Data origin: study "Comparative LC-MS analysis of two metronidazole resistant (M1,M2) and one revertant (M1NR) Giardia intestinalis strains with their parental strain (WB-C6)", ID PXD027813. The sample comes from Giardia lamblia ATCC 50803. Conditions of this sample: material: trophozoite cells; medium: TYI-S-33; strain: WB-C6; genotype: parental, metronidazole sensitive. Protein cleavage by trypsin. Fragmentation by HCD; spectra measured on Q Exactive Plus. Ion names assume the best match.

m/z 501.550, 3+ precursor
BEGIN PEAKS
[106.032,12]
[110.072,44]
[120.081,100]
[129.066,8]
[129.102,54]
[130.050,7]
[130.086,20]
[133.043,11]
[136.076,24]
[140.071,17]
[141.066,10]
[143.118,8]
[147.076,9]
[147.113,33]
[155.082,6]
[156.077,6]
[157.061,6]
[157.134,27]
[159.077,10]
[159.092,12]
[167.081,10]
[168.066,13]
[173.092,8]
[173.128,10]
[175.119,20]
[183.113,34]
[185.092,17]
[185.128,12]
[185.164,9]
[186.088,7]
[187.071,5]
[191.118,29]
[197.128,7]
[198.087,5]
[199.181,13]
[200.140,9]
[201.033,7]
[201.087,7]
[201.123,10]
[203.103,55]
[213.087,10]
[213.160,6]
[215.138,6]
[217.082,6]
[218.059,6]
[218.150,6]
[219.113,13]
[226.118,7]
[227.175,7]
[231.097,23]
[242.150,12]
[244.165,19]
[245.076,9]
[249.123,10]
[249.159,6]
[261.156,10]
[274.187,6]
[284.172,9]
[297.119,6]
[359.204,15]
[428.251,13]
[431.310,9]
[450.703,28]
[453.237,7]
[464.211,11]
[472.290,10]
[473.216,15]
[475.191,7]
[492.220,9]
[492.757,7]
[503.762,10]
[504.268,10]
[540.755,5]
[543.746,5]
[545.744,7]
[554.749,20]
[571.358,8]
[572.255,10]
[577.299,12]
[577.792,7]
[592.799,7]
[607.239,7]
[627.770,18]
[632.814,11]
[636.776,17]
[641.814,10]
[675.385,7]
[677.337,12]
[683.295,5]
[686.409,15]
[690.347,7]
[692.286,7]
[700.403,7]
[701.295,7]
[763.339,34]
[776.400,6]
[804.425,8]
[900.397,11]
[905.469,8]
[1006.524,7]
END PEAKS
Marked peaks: 110.072: H immonium | 129.102: y1-H2O | 130.086: y1-NH3 | 133.043: C(cam) immonium | 147.113: y1 | 159.092: W immonium | 200.140: y2-H2O | 201.123: y2-NH3 | 203.103: a2 | 213.087: b2-H2O | 218.150: y2 | 231.097: b2 | 450.703: y8++ | 475.191: y4-NH3 | 492.220: y4 | 543.746: y9++ | 572.255: y10++ | 627.770: y11-H2O++ | 636.776: y11++ | 692.286: y12-H2O++ | 701.295: y12++ | 763.339: y7 | 900.397: y8
Ranked matches:
* TEEGWHGVDNC(+57.02)AK [very high]
Mods: carbamidomethylation on C11 | Chemical formula: C62H91N19O23S | Monoisotopic mass: 1501.6256 Da | Bond coverage: 9 of 12 | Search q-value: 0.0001 | Precursor neutral mass: 1501.628 Da | Residues whose order the peaks leave open: G7-D9, N10-C11